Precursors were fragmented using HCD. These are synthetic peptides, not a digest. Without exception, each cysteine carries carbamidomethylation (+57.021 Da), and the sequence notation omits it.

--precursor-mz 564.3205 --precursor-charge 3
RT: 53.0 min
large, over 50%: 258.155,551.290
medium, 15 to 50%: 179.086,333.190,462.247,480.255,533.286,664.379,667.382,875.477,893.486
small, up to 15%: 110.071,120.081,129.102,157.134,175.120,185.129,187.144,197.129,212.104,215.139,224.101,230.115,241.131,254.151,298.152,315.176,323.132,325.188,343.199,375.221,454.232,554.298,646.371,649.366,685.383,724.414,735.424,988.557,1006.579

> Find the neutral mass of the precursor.
In daltons, 1689.940, from (m/z − 1.00728) × 3.

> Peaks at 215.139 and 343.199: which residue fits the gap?
Gap 128.060: glutamine (Q), residue mass 128.059.

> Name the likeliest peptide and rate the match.
LTQAGTLLGTALAFGTR, 0.99

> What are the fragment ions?
120.081 immonium F, 157.134 AL-CO internal, 175.120 y1, 185.129 AL internal, 187.144 a2, 197.129 b2-H2O, 212.104 TQ-H2O internal, 215.139 b2, 230.115 TQ internal, 258.155 y2-H2O, 315.176 y3-H2O, 325.188 b3-H2O, 333.190 y3, 343.199 b3, 454.232 b5-NH3, 462.247 y4-H2O, 480.255 y4, 533.286 y5-H2O, 551.290 y5, 554.298 b6-H2O, 646.371 y6-H2O, 664.379 y6, 667.382 b7-H2O, 685.383 b7, 735.424 y7, 875.477 y9-H2O, 893.486 y9, 988.557 y10-H2O, 1006.579 y10

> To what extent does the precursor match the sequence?
Calculated m/z: 564.3211; error: -1.0 ppm.

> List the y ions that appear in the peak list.
y1, y3, y4, y5, y6, y7, y9 and y10.